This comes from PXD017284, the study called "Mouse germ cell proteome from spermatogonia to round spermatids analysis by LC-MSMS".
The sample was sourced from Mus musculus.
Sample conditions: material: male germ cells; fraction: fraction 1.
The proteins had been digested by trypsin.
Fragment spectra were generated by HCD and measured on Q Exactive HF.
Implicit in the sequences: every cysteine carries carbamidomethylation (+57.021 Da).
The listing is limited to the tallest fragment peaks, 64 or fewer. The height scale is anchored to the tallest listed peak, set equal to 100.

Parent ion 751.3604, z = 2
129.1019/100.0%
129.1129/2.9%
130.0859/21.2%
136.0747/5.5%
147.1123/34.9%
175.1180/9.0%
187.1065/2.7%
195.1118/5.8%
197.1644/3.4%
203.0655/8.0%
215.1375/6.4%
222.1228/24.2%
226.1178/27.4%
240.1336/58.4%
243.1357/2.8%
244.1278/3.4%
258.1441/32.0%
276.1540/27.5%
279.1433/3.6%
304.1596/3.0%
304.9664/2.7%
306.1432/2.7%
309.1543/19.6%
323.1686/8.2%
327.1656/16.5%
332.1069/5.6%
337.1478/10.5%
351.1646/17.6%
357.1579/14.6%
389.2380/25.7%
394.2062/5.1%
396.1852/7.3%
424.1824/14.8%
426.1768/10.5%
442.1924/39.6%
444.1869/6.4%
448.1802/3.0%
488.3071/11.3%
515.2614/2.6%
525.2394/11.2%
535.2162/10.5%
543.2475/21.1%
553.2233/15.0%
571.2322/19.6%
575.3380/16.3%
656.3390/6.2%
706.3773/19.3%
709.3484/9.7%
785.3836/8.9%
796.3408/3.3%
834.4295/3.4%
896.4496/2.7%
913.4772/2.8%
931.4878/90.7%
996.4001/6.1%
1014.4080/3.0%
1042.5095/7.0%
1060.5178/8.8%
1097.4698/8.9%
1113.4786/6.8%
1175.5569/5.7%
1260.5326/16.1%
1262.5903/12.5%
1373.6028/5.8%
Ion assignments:
  129.1019 y1-H2O
  130.0859 y1-NH3
  147.1123 y1
  187.1065 int SV
  203.0655 int SD
  222.1228 b2-H2O
  226.1178 int PQ
  240.1336 b2
  258.1441 y2-H2O
  276.1540 y2
  309.1543 b3-H2O
  327.1656 b3
  332.1069 int SDE
  357.1579 int PQM
  389.2380 y3
  424.1824 b4-H2O
  442.1924 b4
  444.1869 int PQMS
  488.3071 y4
  553.2233 b5-H2O
  571.2322 b5
  575.3380 y5
  656.3390 int PQMSVL
  706.3773 y6
  796.3408 b7
  834.4295 y7
  913.4772 y8-H2O
  931.4878 y8
  996.4001 b9-H2O
  1014.4080 b9
  1042.5095 y9-H2O
  1060.5178 y9
  1113.4786 b10
  1175.5569 y10
  1262.5903 y11
Top candidate: (pyro)-QKSDEPQMSVLEK
Conf.: confident, 99%
Monoisotopic mass: 1500.7130 Da; Mass error: -4.5 ppm; Explained intensity: 77%; Backbone bonds with an ion: 11 of 12; Protein match: Germ cell nuclear acidic protein (Gcna, A0A1D9BZF0); Taxon: Mus musculus